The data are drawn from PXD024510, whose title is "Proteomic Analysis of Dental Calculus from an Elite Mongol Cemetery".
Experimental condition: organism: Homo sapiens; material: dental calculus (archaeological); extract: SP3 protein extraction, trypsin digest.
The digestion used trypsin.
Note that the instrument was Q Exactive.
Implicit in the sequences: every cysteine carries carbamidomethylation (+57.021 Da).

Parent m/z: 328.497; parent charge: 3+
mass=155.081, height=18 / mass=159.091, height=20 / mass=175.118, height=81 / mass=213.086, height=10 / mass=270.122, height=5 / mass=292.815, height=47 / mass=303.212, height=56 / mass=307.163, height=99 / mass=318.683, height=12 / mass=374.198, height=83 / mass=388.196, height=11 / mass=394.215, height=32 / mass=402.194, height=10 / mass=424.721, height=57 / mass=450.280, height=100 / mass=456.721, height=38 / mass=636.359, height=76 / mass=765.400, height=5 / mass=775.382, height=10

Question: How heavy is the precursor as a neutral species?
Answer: 982.469 Da, from (m/z − 1.00728) × 3.

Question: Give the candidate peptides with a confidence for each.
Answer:
#1 AM[+15.9949]EWFKR: 99%

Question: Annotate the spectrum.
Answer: b2-CH4SO at 155.08, W immonium at 159.09, y1 at 175.12, y2 at 303.21, prec-CH4SO(3+) at 307.16, y4(2+) at 318.68, y5-H2O(2+) at 374.20, y6-CH4SO(2+) at 424.72, y3 at 450.28, y6(2+) at 456.72, y4 at 636.36, y5 at 765.40

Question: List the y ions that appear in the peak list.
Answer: y1, y2, y3, y4, y5 and y6.

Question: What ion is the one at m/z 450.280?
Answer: m/z 450.280: y3, the last 3 residues (FKR), charge 1+.